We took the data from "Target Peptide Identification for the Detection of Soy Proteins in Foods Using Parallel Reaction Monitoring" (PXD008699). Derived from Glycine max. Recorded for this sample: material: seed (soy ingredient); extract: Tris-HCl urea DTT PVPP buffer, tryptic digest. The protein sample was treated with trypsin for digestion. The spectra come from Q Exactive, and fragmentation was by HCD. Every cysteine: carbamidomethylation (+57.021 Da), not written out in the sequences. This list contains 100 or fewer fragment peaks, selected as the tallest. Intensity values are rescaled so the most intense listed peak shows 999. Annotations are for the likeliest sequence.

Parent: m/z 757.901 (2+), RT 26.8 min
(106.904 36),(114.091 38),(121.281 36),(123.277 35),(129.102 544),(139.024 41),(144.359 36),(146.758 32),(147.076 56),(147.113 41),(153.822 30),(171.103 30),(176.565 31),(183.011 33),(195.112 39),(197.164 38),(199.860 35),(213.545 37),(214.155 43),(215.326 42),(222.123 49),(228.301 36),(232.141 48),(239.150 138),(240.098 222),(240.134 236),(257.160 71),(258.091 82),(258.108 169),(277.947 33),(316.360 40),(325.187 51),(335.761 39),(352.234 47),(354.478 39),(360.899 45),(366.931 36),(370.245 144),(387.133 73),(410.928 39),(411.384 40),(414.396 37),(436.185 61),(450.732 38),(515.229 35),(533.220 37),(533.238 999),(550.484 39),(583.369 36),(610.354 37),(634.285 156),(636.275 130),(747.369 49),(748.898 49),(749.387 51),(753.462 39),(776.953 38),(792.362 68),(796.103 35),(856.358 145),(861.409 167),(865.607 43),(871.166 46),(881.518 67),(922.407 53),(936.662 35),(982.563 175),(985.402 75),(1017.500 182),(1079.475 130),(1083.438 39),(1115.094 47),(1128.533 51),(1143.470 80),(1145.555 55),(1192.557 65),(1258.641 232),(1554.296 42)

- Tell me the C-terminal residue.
  It is lysine (K).

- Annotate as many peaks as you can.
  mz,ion
533.24,y4
129.10,y1-H2O
240.13,b2-NH3
1258.64,y11
1017.50,y9
982.56,b9
861.41,y7
634.29,y5
370.25,b3
239.15,b2-H2O
258.09,int PC
387.13,int PCE
257.16,b2
881.52,b8
436.19,y3
1145.56,y10
749.39,parent-NH3^2
1128.53,y10-NH3
747.37,y6
748.90,parent-H2O^2
352.23,b3-H2O
147.11,y1
515.23,y4-H2O

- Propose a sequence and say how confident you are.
  KQLQGVNLTPCEK
Conf.: firm

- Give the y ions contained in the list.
  y1, y3, y4, y5, y6, y7, y9, y10 and y11.

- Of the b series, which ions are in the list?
  b2, b3, b8 and b9.